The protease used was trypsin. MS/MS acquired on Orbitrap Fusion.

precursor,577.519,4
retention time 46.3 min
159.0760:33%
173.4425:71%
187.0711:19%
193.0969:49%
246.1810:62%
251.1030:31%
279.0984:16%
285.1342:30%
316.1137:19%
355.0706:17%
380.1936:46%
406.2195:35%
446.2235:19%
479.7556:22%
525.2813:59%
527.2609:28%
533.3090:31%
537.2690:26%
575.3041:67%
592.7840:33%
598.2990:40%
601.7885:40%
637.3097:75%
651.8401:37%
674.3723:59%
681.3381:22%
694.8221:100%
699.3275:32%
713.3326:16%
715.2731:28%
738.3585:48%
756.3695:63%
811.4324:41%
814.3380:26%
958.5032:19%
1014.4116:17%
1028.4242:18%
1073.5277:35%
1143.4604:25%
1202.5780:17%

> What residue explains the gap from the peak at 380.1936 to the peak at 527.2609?
Spacing 147.0673 -> phenylalanine (F), residue mass 147.0684.

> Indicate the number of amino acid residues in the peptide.
20 residues.

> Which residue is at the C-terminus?
Lysine [K].

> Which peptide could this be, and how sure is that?
LEHFATGYDAEDFHVAEEVK
Assignment confidence: very high

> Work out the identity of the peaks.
[(159.0760, "int. TG"), (187.0711, "int. DA"), (246.1810, "y2"), (251.1030, "int. YD-CO"), (279.0984, "int. YD"), (285.1342, "int. HF"), (316.1137, "int. DAE"), (380.1936, "b3"), (406.2195, "y7^2"), (479.7556, "y8^2"), (527.2609, "b4"), (537.2690, "y9^2"), (575.3041, "y5"), (592.7840, "y10-H2O^2"), (598.2990, "b5"), (601.7885, "y10^2"), (637.3097, "y11^2"), (674.3723, "y6"), (681.3381, "b6-H2O"), (694.8221, "y12^2"), (738.3585, "b7-H2O"), (756.3695, "b7"), (811.4324, "y7"), (958.5032, "y8"), (1073.5277, "y9"), (1202.5780, "y10")]

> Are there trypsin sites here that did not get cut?
No.

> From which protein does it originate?
DNA-directed RNA polymerase I subunit RPA34 (RPA34, P47006), residues 168 to 187.

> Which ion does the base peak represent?
m/z 694.8221 corresponds to y12^2, i.e. the last 12 residues (DAEDFHVAEEVK), charge 2+.